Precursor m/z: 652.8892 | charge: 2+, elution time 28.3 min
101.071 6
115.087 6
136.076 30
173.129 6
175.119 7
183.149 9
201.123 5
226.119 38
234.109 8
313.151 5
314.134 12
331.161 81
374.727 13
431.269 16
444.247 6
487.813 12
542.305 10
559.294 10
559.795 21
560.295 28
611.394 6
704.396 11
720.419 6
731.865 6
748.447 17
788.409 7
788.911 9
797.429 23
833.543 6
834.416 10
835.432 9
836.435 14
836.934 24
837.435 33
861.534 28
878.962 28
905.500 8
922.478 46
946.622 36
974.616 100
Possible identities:
#1 VLRIEHLLPQS [0.99]
Precursor error: +2.0 ppm | Explained intensity: 51% | Protein match: Homoserine dehydrogenase (Amuc_1964, B2UNR1) | Residues: 432-442 | Measured neutral mass: 1303.764 Da
Peaks accounted for:
mz,ion
101.071,imm(Q)
226.119,int(PQ)
234.109,y2
313.151,y3-H2O
314.134,y3-NH3
331.161,y3
374.727,b6^2
431.269,b7^2
444.247,y4
487.813,b8^2
611.394,b5
748.447,b6
861.534,b7
946.622,a8
974.616,b8

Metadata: Organism(s): Akkermansia muciniphila ATCC BAA-835. The sample: strain: MucT (ATCC BAA-835); material: cells; medium: basal medium; treatment: vehicle control; time: 21 h. Protein digestion was performed with trypsin. Acquisition details: instrument Orbitrap Exploris 480, fragmentation HCD.